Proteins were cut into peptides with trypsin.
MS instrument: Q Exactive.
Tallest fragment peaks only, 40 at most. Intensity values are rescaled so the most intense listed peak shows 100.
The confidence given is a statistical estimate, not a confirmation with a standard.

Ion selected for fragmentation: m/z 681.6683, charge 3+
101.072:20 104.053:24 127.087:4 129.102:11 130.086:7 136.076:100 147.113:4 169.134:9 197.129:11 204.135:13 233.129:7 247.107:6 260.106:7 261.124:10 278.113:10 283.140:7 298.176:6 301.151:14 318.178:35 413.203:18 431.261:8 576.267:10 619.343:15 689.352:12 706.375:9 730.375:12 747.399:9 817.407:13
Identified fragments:
101.072	imm(Q)
104.053	imm(M)
129.102	y1-H2O+
130.086	y1-NH3+
136.076	imm(Y)
147.113	y1+
169.134	internal-PV-CO
197.129	internal-PV
204.135	y2+
233.129	a2+
260.106	internal-MQ
261.124	b2+
278.113	internal-YN
298.176	internal-PVT
301.151	y3-NH3+
318.178	y3+
413.203	internal-PVTD
431.261	y4+
576.267	b5+
619.343	y6+
689.352	b6+
730.375	y7-NH3+
747.399	y7+
817.407	b7+
Peptide call: YPVTDLQYNAMQSTINGK 99%
Molecular formula: C89H139N23O30S
Calculated mass: 2041.9779 Da
Precursor error: +2.5 ppm
Observed mass: 2041.983 Da
Stretches of unproven order: Y1-P2, V3-D5, Y8-M11, S13-T14